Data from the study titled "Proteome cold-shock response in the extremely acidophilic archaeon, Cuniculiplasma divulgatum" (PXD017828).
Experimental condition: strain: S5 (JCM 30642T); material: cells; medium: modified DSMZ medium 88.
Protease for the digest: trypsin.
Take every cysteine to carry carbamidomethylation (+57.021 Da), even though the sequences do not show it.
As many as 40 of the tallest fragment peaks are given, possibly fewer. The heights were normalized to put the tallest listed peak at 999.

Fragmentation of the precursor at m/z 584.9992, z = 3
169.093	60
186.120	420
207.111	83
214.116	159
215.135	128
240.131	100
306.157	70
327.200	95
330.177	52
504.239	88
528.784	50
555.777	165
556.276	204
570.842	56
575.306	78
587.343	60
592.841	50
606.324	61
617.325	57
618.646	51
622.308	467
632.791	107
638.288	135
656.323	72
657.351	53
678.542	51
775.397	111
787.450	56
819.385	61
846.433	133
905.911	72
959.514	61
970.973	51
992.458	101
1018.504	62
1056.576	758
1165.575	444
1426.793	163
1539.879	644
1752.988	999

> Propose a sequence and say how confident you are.
  NVLIEKPIAGTLEEAR - near certain, 99%

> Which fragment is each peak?
1752.988 precursor, 1056.576 y10, 1539.879 y14, 186.120 a2, 1426.793 y13, 214.116 b2, 846.433 y8, 775.397 y7, 327.200 b3, 504.239 y4, 959.514 y9, 617.325 y5, 657.351 y12^2, 528.784 y10^2, 592.841 y11^2